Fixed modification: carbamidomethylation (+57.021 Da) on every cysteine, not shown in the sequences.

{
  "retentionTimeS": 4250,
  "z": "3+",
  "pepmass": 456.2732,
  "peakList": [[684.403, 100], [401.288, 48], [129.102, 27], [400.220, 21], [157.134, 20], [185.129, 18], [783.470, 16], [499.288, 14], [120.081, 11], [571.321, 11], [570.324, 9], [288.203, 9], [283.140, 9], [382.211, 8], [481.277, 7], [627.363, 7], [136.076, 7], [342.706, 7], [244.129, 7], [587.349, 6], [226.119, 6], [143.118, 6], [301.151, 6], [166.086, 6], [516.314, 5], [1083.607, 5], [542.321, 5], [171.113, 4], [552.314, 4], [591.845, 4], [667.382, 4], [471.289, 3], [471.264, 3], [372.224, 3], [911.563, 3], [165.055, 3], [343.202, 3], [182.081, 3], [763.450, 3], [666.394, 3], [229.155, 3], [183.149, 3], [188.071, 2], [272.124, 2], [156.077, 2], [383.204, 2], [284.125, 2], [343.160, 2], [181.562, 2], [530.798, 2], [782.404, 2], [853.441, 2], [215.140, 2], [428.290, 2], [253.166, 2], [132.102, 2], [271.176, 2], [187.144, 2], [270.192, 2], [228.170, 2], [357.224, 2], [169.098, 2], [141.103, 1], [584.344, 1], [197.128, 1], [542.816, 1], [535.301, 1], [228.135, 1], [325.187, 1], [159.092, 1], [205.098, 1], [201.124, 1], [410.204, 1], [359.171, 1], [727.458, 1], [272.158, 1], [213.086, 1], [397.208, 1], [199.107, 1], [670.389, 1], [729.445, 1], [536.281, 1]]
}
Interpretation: IAVGDKVPADIRL
Assignment confidence: 0.99
Elemental formula: C61H107N17O18; Calculated monoisotopic mass: 1365.7980 Da; Mass error: -0.2 ppm; Explained intensity: 66%; From protein: Sarcoplasmic/endoplasmic reticulum calcium ATPase 2 (ATP2A2, P16615); Protein positions: 153-165; Taxon: Homo sapiens; Termini: one end was not made by the enzyme
Assigned peaks:
132.102	y1
288.203	y2
401.288	y3
516.314	y4
587.349	y5
684.403	y6
342.706	y6^2+
783.470	y7
911.563	y8
1083.607	y10
591.845	y11^2+
627.363	y12^2+
185.129	b2
584.344	b6
270.192	y2-H2O
271.176	y2-NH3
499.288	y4-NH3
570.324	y5-NH3
667.382	y6-NH3
157.134	a2
141.103	PA-CO internal
143.118	AV-CO internal
169.098	PA internal
171.113	AV internal
197.128	VP internal
228.135	AVG internal
228.170	KV internal
244.129	DK internal
272.124	VGD internal
284.125	PAD internal
301.151	GDK internal
343.160	AVGD internal
397.208	PADI internal
400.220	VGDK internal

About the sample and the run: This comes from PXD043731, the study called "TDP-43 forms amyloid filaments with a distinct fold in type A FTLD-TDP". The biological material was derived from Homo sapiens. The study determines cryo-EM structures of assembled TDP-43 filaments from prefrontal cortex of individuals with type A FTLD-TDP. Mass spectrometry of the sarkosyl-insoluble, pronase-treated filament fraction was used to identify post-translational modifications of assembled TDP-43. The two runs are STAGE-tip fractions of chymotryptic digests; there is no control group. The protease here was chymotrypsin. Instrument used: Orbitrap Eclipse. Fragmentation used: HCD.